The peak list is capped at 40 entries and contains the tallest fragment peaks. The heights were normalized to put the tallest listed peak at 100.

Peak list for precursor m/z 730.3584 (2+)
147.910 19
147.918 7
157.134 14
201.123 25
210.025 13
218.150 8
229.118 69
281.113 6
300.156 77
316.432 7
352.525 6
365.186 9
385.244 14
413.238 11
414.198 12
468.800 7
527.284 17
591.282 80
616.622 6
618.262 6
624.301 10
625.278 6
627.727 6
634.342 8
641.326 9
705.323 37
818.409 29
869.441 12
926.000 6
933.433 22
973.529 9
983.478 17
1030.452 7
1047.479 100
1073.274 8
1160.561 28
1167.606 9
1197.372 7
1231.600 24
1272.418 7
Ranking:
* VEAINDLNPEM[+15.9949]AK, probability 0.99
Modifications: oxidation on M11 | Chemical formula: C61H102N16O23S | Error: -0.1 ppm | Share of listed intensity explained: 81% | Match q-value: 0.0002 | Protein's organism: Dehalococcoides mccartyi
Peak labels: a2 (201.12) | y2 (218.15) | b2 (229.12) | b3 (300.16) | y3 (365.19) | a4 (385.24) | b4 (413.24) | int. AIND (414.20) | b5 (527.28) | y5 (591.28) | b6-18 (624.30) | b6-17 (625.28) | y6-64 (641.33) | y6 (705.32) | y7 (818.41) | b8 (869.44) | y8 (933.43) | y9-64 (983.48) | y9-17 (1030.45) | y9 (1047.48) | y10 (1160.56) | y11-64 (1167.61) | y11 (1231.60)

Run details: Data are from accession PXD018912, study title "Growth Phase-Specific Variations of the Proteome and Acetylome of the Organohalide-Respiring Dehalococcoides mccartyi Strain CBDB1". The sample comes from Dehalococcoides mccartyi CBDB1. Urea lysis with freeze/thaw and sonication, DTT/IAA, trypsin digestion, C18 desalting; acetyl-lysine peptides enriched with PTMScan antibody beads; nanoLC C18 100 min gradient, Orbitrap Fusion or Q Exactive HF, HCD data-dependent acquisition. Sample conditions: strain: CBDB1; material: cells; medium: carbonate-buffered synthetic medium with acetate, hydrogen and 1,2,3-trichlorobenzene. The proteins underwent trypsin digestion.